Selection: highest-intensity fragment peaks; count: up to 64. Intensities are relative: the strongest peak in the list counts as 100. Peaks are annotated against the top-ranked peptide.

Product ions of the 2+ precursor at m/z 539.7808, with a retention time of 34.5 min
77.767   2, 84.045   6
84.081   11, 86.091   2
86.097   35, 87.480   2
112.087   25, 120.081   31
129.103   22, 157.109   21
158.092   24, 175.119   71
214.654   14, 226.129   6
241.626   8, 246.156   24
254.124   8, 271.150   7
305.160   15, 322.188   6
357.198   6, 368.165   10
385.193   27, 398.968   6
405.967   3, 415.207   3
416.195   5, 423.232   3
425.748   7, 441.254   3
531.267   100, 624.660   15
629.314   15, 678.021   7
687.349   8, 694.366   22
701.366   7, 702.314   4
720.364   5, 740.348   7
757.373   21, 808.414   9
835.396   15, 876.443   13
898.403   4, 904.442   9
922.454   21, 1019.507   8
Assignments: 84.045 imm. Q-NH3, 112.087 imm. R-NH3, 120.081 imm. F, 157.109 y1-H2O, 158.092 y1-NH3, 175.119 y1, 241.626 b4(2+), 254.124 b2-NH3, 271.150 b2, 305.160 y2-NH3, 322.188 y2, 357.198 a3, 368.165 b3-NH3, 385.193 b3, 531.267 prec-NH3(2+), 629.314 b5, 694.366 y5, 740.348 b6-NH3, 757.373 b6, 808.414 y6, 876.443 a7, 904.442 b7, 922.454 y7
Possible identities:
1) RNNPFQFR | 99%
Mods: none
Monoisotopic mass: 1077.5468 Da
Mass error: +0.2 ppm
Bond coverage: 7 of 7
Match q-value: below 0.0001
Protein match: Cleavage and polyadenylation specificity factor subunit 2 (Cpsf2, O35218)
Organism: Mus musculus
Precursor neutral mass: 1077.547 Da
Order not fixed by the main ion series: none

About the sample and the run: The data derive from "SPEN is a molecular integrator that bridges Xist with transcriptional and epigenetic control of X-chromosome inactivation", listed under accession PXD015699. The biological material was derived from Mus musculus. The study asks how the Xist-binding protein SPEN mediates gene silencing during X-chromosome loss of activity in mouse embryos and embryonic stem cells. Proteomics after GFP-trap pull-down from nuclear extracts was used to identify protein partners of SPEN's SPOC domain. The sample: material: nuclear extract; extract: GFP-trap immunoprecipitate. Protease used: trypsin. Setup: Q Exactive HF-X, HCD.